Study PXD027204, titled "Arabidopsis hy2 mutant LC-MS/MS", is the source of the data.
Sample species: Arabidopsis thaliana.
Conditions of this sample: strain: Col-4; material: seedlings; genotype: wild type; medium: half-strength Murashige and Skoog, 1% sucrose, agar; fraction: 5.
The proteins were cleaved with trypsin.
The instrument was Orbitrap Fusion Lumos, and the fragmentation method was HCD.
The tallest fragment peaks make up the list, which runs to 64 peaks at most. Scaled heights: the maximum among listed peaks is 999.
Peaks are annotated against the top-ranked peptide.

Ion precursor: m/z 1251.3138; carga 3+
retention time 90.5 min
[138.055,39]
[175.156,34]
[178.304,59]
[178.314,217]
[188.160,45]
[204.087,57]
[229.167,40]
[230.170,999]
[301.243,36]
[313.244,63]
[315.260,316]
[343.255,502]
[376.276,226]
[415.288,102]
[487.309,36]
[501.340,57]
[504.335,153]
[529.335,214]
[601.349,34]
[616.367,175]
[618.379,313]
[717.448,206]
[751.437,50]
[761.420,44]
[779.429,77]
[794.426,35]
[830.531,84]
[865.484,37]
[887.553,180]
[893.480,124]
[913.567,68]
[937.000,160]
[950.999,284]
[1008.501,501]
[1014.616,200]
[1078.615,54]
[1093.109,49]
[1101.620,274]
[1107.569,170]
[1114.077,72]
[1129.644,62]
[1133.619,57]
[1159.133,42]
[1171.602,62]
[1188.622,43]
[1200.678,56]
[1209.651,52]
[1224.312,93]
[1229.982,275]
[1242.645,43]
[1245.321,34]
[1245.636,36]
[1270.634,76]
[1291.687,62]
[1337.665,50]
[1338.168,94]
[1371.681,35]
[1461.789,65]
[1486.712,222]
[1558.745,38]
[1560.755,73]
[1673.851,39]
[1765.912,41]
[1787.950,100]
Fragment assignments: 376.276 = y1, 504.335 = y2, 618.379 = y3, 717.448 = y4, 830.531 = y5, 1078.615 = y7, 1133.619 = y17++, 343.255 = b1, 529.335 = b2, 616.367 = b3, 779.429 = b4, 893.480 = b5, 1008.501 = b6, 1107.569 = b7, 1270.634 = b8, 1371.681 = b9, 1486.712 = b10, 950.999 = b12++, 1114.077 = b15++, 1337.665 = b20++, 487.309 = y2-NH3, 601.349 = y3-NH3, 913.567 = y6-CH4SO, 1014.616 = y7-CH4SO, 1129.644 = y8-CH4SO, 1200.678 = y9-CH4SO, 1461.789 = y12-CH4SO, 1787.950 = y15-CH4SO, 1101.620 = y17-CH4SO++, 761.420 = b4-H2O, 315.260 = a1, 501.340 = a2, 751.437 = a4, 865.484 = a5, 1242.645 = a8, 1229.982 = precursor-CH4SO+++, 1245.321 = precursor-H2O+++, 1245.636 = precursor-NH3+++, 415.288 = internal GK[TMT6plex], 230.170 = cleaved tag, 1338.168 = b20++ M+1
Rank 1: [TMT6plex]-IWSYNDVYTDGK[TMT6plex]PTQGGFADTM[Oxidation]IVNQK[TMT6plex] 0.99
Mods: a TMT 6/10/11-plex tag on the N-terminus, a TMT 6/10/11-plex tag on K12, oxidation on M22 and a TMT 6/10/11-plex tag on K27
Chemical formula: C160[13C]12H262N37[15N]3O51S
Theoretical neutral mass: 3750.9172 Da
Explained intensity: 81%
Bonds covered: 18 of 26
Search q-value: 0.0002
Source protein: Cinnamyl alcohol dehydrogenase 4 (CAD4, P48523)
Neutral mass: 3750.920 Da
Residues whose order the peaks leave open: G11-K12, P13-Q15, G16-D20, T21-M22